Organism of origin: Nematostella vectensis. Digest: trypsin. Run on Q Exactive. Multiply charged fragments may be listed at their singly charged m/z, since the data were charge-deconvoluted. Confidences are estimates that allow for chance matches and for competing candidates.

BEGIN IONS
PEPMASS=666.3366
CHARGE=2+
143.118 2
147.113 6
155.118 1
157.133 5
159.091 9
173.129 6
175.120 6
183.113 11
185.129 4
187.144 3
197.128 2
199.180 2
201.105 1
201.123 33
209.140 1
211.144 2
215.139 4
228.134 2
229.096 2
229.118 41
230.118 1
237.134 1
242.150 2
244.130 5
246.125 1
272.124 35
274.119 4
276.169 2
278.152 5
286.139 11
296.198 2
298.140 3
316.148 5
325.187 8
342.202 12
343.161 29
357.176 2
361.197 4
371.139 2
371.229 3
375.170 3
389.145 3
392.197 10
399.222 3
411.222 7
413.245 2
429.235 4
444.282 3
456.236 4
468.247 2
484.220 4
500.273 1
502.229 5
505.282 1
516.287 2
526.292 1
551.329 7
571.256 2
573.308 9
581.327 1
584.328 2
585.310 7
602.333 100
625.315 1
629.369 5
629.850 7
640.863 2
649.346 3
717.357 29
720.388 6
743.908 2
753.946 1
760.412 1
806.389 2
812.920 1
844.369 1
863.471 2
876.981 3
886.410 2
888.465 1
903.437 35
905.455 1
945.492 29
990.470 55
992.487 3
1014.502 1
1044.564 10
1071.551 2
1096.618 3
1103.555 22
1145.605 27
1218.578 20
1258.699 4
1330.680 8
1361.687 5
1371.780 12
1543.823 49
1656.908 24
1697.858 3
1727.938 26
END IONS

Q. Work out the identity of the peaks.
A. 147.113 (y1); 278.152 (y2); 392.197 (y3); 505.282 (y4); 602.333 (y5); 717.357 (y6); 903.437 (y7); 990.470 (y8); 1103.555 (y9); 1218.578 (y10); 229.118 (b2); 342.202 (b3); 429.235 (b4); 375.170 (y3-NH3); 585.310 (y5-NH3); 886.410 (y7-NH3); 411.222 (b4-H2O); 201.123 (a2); 211.144 (PL internal); 228.134 (LN internal); 246.125 (SW-CO internal); 274.119 (SW internal); 298.140 (DLS-H2O internal); 316.148 (DLS internal); 325.187 (PLN internal); 389.145 (SWD internal); 502.229 (DLSW internal); 159.091 (imm. W)

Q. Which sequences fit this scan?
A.
1. IDLSWDPLNMK (prob. 99%)